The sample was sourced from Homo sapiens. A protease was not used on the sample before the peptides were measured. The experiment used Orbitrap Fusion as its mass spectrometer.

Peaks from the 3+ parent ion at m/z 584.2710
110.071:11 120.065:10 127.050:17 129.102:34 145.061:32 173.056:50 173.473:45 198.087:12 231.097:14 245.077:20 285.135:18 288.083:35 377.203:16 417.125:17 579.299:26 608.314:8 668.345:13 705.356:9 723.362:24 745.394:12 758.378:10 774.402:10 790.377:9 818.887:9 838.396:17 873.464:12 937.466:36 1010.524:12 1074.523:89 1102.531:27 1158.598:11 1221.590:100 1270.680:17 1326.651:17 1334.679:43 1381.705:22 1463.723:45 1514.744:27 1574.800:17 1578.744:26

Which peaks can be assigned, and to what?
y1 (120.065), y3 (377.203), y7 (838.396), y8 (937.466), y9 (1074.523), y10 (1221.590), y11 (1334.679), y12 (1463.723), y13 (1578.744), b2 (173.056), b3 (288.083), b4 (417.125), y2-H2O (231.097), y6-H2O (705.356), y7-CH4SO (774.402), y8-CH4SO (873.464), y9-CH4SO (1010.524), y11-CH4SO (1270.680), y13-CH4SO (1514.744), a2 (145.061), DE internal (245.077), FH internal (285.135), Imm-H (110.071)

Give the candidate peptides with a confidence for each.
1) DGDEIFHVDM(ox)AKKET (confidence 99%)

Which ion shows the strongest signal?
That peak, m/z 1221.590, is y10: the last 10 residues (FHVDMAKKET), charge 1+.